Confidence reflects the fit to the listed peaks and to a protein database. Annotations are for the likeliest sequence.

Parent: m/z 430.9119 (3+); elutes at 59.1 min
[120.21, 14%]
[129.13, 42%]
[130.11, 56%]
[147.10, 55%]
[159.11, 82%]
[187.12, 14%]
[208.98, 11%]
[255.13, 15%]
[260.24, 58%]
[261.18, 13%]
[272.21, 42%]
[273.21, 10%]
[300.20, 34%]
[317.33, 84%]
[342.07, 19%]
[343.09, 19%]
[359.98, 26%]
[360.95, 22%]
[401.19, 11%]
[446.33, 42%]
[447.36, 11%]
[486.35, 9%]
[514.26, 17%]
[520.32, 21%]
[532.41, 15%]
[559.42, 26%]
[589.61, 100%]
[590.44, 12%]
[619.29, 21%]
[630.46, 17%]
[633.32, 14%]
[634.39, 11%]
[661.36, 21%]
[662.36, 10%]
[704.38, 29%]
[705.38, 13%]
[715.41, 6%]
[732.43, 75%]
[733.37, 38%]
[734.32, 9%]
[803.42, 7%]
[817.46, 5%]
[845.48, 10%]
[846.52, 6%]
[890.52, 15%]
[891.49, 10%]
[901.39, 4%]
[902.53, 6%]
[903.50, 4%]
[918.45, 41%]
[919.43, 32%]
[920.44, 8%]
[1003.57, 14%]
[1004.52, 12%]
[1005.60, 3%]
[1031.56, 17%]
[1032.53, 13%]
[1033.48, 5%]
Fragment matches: 120.21 immonium F, 129.13 y1-H2O, 147.10 y1, 159.11 immonium W, 260.24 y2, 446.33 y3, 447.36 y3 isotope, 486.35 a4, 514.26 b4, 559.42 y4, 589.61 y9^2+, 630.46 y5, 661.36 b5, 662.36 b5 isotope, 715.41 b6-NH3, 732.43 b6, 733.37 b6 isotope, 817.46 a7, 845.48 b7, 846.52 b7 isotope, 1031.56 b8, 1032.53 b8 isotope
Putative IDs:
  IDREFALWLK, 90%
  KMGKESIAWLK, 5%
Different peptides fit this precursor.
Modified residues: none
Molecular formula: C62H95N15O15
Calculated mass: 1289.7132 Da
Precursor mass error: +0.5 ppm
Stretches of unproven order: D2-E4

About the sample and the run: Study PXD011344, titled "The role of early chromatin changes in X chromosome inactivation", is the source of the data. Organism of origin: Mus musculus. Digestion was done with trypsin. Acquisition details: instrument Orbitrap Fusion, fragmentation HCD. Low-resolution MS/MS; allow 0.5 m/z on fragment masses.